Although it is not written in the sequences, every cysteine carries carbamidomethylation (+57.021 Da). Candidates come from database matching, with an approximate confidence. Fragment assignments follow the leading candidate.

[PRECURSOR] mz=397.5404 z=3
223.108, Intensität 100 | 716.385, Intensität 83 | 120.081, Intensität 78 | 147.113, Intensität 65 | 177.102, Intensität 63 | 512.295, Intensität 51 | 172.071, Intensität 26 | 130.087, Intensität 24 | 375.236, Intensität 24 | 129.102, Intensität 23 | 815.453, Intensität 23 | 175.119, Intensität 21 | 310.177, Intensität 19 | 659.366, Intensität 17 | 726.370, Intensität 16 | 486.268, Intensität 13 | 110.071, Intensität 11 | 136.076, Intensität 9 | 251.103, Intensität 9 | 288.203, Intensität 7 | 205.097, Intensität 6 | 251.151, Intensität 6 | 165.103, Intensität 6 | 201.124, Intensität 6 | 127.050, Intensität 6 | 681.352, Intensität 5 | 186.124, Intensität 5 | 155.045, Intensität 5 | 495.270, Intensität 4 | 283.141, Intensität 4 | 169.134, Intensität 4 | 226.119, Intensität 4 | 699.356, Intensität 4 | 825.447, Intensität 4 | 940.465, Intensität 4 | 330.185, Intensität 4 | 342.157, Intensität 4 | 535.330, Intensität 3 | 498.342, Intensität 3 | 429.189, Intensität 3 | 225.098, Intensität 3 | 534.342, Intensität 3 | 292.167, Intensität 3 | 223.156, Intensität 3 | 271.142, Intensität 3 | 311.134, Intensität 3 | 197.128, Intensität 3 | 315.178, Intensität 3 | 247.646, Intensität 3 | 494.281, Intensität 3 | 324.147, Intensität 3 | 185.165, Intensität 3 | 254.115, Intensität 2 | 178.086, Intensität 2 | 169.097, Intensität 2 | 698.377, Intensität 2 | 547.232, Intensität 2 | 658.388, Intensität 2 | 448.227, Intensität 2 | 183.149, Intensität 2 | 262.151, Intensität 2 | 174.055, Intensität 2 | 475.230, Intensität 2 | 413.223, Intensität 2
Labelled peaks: 716.385 [y6], 120.081 [Imm-F], 177.102 [a2], 512.295 [y4], 172.071 [internal-GN], 375.236 [y3], 815.453 [y7], 175.119 [y1], 659.366 [y5], 110.071 [Imm-H], 288.203 [y2], 205.097 [b2], 201.124 [internal-SL], 495.270 [y4-NH3], 699.356 [y6-NH3], 330.185 [y5^2], 342.157 [internal-GFH], 429.189 [internal-GFHS], 225.098 [internal-HS], 271.142 [internal-GNV], 247.646 [y4-H2O^2], 494.281 [y4-H2O], 698.377 [y6-H2O], 475.230 [b5]
Best match: GFGNVGFHSLR (confident)
Modifications: none
Calculated monoisotopic mass: 1189.5992 Da
Matched intensity: 54%
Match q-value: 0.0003
Protein match: Glutamate dehydrogenase (g.30546, A0A1B6F7Z4)
Residues: 293-303
Order taken from the database: G1-F2, G3-N4

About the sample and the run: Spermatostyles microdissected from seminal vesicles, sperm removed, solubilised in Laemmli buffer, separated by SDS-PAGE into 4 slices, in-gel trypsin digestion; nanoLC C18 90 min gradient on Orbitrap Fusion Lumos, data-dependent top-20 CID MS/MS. The sample: organism: Cuerna striata; material: spermatostyles (pooled from several males); extract: SDS-PAGE gel slice, in-gel tryptic digest; fraction: gel slice 4. The proteins underwent trypsin digestion. The mass spectrometer used for acquisition was Orbitrap Fusion Lumos.